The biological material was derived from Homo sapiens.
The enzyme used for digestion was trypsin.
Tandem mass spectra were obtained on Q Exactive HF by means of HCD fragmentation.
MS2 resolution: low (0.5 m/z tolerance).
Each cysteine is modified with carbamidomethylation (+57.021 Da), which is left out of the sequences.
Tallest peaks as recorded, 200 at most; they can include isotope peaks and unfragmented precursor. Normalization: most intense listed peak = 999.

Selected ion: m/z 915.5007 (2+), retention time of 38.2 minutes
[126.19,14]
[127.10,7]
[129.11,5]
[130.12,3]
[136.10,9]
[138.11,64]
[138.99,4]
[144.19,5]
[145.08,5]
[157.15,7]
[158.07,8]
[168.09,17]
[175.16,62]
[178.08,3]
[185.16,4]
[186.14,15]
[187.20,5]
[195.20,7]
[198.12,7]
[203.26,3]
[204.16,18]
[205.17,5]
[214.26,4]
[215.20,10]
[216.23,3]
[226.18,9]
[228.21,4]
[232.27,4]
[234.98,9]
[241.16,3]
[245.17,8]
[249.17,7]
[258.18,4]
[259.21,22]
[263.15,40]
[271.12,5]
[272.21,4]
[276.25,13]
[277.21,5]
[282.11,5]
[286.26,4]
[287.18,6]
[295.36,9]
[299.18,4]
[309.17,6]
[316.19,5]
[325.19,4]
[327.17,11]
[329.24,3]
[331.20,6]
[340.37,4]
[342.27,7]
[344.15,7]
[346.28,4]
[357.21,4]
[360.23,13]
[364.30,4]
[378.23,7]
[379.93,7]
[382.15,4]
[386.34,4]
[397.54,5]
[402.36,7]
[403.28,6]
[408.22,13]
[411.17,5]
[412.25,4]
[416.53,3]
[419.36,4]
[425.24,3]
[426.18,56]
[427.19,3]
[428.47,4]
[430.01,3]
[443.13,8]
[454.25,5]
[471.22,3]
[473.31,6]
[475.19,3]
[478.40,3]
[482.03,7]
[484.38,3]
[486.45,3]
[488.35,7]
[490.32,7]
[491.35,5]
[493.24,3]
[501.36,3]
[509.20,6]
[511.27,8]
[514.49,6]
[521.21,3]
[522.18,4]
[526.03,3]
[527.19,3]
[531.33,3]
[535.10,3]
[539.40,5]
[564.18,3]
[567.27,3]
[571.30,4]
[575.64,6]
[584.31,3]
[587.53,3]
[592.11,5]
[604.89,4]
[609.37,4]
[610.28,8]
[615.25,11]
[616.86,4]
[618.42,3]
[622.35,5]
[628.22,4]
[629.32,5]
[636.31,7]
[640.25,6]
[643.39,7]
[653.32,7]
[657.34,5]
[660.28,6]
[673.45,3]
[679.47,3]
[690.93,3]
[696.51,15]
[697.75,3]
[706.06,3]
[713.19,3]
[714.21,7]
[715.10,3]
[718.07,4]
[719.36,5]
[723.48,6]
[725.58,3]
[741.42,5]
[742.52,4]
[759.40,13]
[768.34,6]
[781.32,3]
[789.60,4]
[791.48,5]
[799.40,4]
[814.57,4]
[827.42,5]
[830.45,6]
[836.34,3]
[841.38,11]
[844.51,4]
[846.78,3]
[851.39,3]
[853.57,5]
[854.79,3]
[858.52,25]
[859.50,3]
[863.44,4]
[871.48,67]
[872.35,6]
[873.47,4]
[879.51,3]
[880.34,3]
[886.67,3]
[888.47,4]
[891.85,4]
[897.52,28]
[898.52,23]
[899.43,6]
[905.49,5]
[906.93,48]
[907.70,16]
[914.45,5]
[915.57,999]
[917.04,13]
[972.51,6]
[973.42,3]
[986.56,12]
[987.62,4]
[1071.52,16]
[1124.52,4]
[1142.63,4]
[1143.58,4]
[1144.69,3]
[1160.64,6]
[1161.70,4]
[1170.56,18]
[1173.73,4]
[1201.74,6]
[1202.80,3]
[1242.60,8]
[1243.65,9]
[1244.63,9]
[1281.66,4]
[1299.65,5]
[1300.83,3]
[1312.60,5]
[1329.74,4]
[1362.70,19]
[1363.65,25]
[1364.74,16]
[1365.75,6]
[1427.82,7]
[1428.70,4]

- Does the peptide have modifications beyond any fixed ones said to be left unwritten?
  None to report.

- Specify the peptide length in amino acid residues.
  Residue count: 16.

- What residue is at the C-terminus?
  Arginine (R)

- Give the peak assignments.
  y1 (175.16), b7 (858.52), y11 (1170.56), y10 (1071.52), b6 (759.40), a2 (276.25), b8 (986.56), b7-17 (841.38), y1-17 (158.07), y4 (402.36), y13 (1427.82), b5-17 (643.39), b5 (660.28), y3 (331.20), b2-17 (287.18), a7 (830.45), y9 (972.51), b10 (1201.74), b3 (403.28), b6-18 (741.42), y6 (629.32), y8-17 (827.42), y12 (1299.65), a1 (129.11), y13+i (1428.70), b8+i (987.62), y2 (232.27), y8 (844.51), y12-18 (1281.66), b11 (1329.74), y9+i (973.42), b4 (531.33), b7+i (859.50), b10+i (1202.80), y5 (501.36), y12+i (1300.83)

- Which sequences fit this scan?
  - RFVQEVVQSQQVAVGR (0.99)

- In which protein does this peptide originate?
  Rho guanine nucleotide exchange factor 1 (ARHGEF1, Q92888), residues 137 to 152.

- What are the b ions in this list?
  b3, b4, b5, b6, b7, b8, b10 and b11.